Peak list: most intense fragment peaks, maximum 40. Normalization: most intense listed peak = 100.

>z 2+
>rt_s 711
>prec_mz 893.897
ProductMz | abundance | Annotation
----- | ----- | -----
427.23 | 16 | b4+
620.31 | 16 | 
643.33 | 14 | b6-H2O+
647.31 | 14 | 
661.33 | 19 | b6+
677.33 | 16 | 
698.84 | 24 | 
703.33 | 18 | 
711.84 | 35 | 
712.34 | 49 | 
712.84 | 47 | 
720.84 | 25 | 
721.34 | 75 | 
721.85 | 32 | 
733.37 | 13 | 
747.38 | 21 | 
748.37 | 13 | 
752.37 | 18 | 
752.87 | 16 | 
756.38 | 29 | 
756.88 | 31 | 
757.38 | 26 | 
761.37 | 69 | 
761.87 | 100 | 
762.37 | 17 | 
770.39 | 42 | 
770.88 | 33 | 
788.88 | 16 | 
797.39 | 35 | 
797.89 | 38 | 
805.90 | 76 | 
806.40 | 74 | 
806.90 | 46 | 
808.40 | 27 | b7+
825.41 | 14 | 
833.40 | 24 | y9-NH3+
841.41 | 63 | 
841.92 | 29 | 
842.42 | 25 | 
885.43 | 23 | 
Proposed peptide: THSTYAFESNTNSVAAS (99%)
Formula: C75H111N21O30 | Theoretical neutral mass: 1785.7806 Da | Share of listed intensity explained: 8% | Cleavages seen: 3 of 16 | Taxon: Saccharomyces cerevisiae | Peptide ends: one end was not made by the enzyme | Order taken from the database: T1-T4, Y5-A6, E8-S17

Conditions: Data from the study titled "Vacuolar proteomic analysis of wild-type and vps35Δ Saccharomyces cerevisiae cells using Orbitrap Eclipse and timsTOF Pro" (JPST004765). The origin of the sample is Saccharomyces cerevisiae. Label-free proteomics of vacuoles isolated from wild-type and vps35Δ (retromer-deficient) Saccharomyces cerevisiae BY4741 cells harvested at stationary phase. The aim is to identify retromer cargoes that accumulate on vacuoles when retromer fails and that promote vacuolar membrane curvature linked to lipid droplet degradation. Digestion was done with trypsin. Fragments were measured at unit resolution, so match them within 0.5 m/z.